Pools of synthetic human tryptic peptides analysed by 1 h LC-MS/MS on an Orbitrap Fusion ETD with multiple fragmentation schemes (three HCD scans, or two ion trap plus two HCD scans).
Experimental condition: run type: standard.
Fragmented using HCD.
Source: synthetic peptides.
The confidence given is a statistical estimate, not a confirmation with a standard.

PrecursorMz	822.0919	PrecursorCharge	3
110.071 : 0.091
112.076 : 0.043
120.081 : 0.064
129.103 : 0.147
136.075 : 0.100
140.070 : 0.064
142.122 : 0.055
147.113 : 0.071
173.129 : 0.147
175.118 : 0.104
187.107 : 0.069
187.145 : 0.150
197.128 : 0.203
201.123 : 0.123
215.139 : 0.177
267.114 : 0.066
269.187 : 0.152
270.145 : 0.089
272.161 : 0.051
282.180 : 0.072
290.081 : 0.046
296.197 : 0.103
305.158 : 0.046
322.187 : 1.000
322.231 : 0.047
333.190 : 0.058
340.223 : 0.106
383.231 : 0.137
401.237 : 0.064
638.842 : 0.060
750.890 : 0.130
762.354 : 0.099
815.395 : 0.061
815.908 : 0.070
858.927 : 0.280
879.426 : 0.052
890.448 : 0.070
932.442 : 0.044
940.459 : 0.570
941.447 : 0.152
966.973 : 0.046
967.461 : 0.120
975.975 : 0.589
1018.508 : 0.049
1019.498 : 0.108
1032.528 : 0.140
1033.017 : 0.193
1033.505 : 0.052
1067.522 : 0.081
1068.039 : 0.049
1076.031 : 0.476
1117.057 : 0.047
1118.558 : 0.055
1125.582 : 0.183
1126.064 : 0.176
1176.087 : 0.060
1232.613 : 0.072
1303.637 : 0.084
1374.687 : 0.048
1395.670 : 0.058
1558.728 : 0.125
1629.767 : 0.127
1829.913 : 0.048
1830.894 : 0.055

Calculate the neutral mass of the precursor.
2463.254 Da; that is (m/z − 1.00728) times 3.

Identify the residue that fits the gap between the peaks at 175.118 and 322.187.
The gap is 147.069, which matches phenylalanine (F), residue mass 147.068.

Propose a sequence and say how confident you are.
LTVSLAYSESHQIRVSQQDFR (prob. 0.99)

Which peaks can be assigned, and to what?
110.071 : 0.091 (H immonium)
112.076 : 0.043 (?)
120.081 : 0.064 (F immonium)
129.103 : 0.147 (?)
136.075 : 0.100 (Y immonium)
140.070 : 0.064 (?)
142.122 : 0.055 (?)
147.113 : 0.071 (?)
173.129 : 0.147 (TV-28 internal)
175.118 : 0.104 (y1)
187.107 : 0.069 (VS internal)
187.145 : 0.150 (a2)
197.128 : 0.203 (b2-18)
201.123 : 0.123 (TV internal)
215.139 : 0.177 (b2)
267.114 : 0.066 (?)
269.187 : 0.152 (?)
270.145 : 0.089 (?)
272.161 : 0.051 (SLA internal)
282.180 : 0.072 (?)
290.081 : 0.046 (?)
296.197 : 0.103 (b3-18)
305.158 : 0.046 (y2-17)
322.187 : 1.000 (y2)
322.231 : 0.047 (?)
333.190 : 0.058 (?)
340.223 : 0.106 (?)
383.231 : 0.137 (b4-18)
401.237 : 0.064 (b4)
638.842 : 0.060 (y10^2+)
750.890 : 0.130 (y12^2+)
762.354 : 0.099 (y6-18)
815.395 : 0.061 (y13^2+)
815.908 : 0.070 (?)
858.927 : 0.280 (y14^2+)
879.426 : 0.052 (y7)
890.448 : 0.070 (?)
932.442 : 0.044 (?)
940.459 : 0.570 (y15^2+)
941.447 : 0.152 (?)
966.973 : 0.046 (y16-18^2+)
967.461 : 0.120 (y16-17^2+)
975.975 : 0.589 (y16^2+)
1018.508 : 0.049 (y8-17)
1019.498 : 0.108 (?)
1032.528 : 0.140 (y17^2+)
1033.017 : 0.193 (?)
1033.505 : 0.052 (b10-18)
1067.522 : 0.081 (y18-17^2+)
1068.039 : 0.049 (?)
1076.031 : 0.476 (y18^2+)
1117.057 : 0.047 (y19-17^2+)
1118.558 : 0.055 (?)
1125.582 : 0.183 (y19^2+)
1126.064 : 0.176 (?)
1176.087 : 0.060 (y20^2+)
1232.613 : 0.072 (?)
1303.637 : 0.084 (?)
1374.687 : 0.048 (?)
1395.670 : 0.058 (?)
1558.728 : 0.125 (?)
1629.767 : 0.127 (?)
1829.913 : 0.048 (?)
1830.894 : 0.055 (?)

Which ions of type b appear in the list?
b2 and b4.

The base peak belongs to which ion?
The ion observed at m/z 322.187 is y2. It represents the last 2 residues (FR), charge 1+.